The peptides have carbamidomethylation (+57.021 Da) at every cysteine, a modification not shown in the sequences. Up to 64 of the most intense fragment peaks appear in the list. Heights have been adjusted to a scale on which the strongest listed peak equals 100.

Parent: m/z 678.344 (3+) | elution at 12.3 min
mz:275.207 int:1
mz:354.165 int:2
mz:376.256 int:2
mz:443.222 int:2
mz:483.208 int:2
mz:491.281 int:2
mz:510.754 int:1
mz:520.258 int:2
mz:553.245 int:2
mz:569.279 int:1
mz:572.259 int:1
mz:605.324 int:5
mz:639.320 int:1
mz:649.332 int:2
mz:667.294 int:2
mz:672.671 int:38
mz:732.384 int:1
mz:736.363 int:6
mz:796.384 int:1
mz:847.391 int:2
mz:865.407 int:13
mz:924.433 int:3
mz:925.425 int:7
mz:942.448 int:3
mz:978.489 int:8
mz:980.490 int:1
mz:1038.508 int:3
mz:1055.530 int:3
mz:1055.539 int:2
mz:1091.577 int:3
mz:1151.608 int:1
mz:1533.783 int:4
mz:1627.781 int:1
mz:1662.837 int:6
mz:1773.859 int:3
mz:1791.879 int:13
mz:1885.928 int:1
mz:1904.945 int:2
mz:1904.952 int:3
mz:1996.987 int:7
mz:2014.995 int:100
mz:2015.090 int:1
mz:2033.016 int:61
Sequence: QLEEANKELIEMNDTKK (0.99)
Modified residues: none; Backbone bonds with an ion: 12 of 16; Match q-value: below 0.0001; Source protein: Tetratricopeptide repeat protein (Amuc_1443, B2UKZ2); Location: 398-414; Organism: Akkermansia muciniphila; Neutral mass: 2032.010 Da
Peak labels: 275.207 = y2; 354.165 = b3-NH3; 376.256 = y3; 443.222 = internal EANK; 483.208 = b4-NH3; 491.281 = y4; 605.324 = y5; 649.332 = b11++; 672.671 = precursor-NH3+++; 736.363 = y6; 796.384 = b7-NH3; 847.391 = y7-H2O; 865.407 = y7; 924.433 = b8-H2O; 925.425 = b8-NH3; 942.448 = b8; 978.489 = y8; 1038.508 = b9-NH3; 1055.539 = b9; 1091.577 = y9; 1151.608 = b10-NH3; 1533.783 = y13; 1662.837 = y14; 1773.859 = y15-H2O; 1791.879 = y15; 1904.952 = y16; 2033.016 = precursor

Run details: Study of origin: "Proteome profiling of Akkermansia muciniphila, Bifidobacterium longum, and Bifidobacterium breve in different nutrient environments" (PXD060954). Organism(s): Akkermansia muciniphila ATCC BAA-835. The sample: strain: ATCC BAA-835; treatment: monoculture; medium: BHI base medium; material: cell pellet; time: 24 h. The protease used was trypsin. Mass spectrometer: timsTOF Pro.